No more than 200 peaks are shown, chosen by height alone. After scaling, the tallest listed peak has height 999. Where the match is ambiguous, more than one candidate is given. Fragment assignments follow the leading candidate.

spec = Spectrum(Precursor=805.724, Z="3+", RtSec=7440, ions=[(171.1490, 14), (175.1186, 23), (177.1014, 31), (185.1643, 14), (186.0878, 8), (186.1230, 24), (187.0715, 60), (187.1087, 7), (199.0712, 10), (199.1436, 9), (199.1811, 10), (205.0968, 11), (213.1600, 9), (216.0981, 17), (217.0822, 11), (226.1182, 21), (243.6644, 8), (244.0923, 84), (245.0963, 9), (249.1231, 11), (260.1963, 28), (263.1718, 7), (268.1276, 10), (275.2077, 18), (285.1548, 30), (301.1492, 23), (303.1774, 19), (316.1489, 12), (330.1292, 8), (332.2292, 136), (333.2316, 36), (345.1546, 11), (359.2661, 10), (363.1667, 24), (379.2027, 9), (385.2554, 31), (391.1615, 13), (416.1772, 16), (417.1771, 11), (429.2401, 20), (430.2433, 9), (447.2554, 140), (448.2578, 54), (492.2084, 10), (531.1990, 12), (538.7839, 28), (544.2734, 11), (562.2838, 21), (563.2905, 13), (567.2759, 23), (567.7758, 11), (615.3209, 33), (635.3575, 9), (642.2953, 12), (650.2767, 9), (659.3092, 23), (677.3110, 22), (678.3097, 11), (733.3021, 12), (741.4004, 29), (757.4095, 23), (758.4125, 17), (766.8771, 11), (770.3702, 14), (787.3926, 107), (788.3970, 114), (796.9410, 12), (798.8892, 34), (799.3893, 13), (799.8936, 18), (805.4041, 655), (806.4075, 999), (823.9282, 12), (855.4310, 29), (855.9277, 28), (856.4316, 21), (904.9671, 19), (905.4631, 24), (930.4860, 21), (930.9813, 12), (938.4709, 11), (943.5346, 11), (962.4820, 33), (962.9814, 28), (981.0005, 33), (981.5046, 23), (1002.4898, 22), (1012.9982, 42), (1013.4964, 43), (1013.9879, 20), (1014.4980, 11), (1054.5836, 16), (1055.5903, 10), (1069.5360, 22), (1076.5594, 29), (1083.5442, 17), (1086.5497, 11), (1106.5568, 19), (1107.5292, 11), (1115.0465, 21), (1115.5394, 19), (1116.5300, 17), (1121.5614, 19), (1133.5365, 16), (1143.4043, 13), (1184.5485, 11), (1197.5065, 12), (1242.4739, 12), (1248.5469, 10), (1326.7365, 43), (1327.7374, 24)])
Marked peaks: 260.1963 y2, 359.2661 y3, 798.8892 y13++, 855.4310 y14++, 904.9671 y15++, 962.4820 y16++, 1012.9982 y17++, 1086.5497 y18++, 1115.0465 y19++, 187.0715 b2, 244.0923 b3, 391.1615 b4, 492.2084 b5, 930.4860 y16-CH4SO++, 981.0005 y17-CH4SO++, 216.0981 a3, 363.1667 a4, 316.1489 int TDV, 245.0963 b3 isotope, 799.3893 y13++ isotope, 799.8936 y13++ 2nd isotope, 855.9277 y14++ isotope, 856.4316 y14++ 2nd isotope, 905.4631 y15++ isotope, 930.9813 y16-CH4SO++ isotope, 962.9814 y16++ isotope, 981.5046 y17-CH4SO++ isotope, 1013.4964 y17++ isotope, 1115.5394 y19++ isotope
Best match: DAGFTDVIAEDRTDQFM[Oxidation]QVLK - 90%
Calculated mass: 2414.1424 Da | Explained intensity: 18% | Cleavages seen: 9 of 20 | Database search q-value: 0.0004 | Measured neutral mass: 2414.150 Da

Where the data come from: The sample under study is from Arabidopsis thaliana. Conditions of this sample: material: seedlings; time: 8 days growth, 6 h biotin labelling; medium: liquid medium; extract: streptavidin-purified biotinylated proteins, on-bead trypsin digest. Enzyme: trypsin. Data acquired on Q Exactive Plus.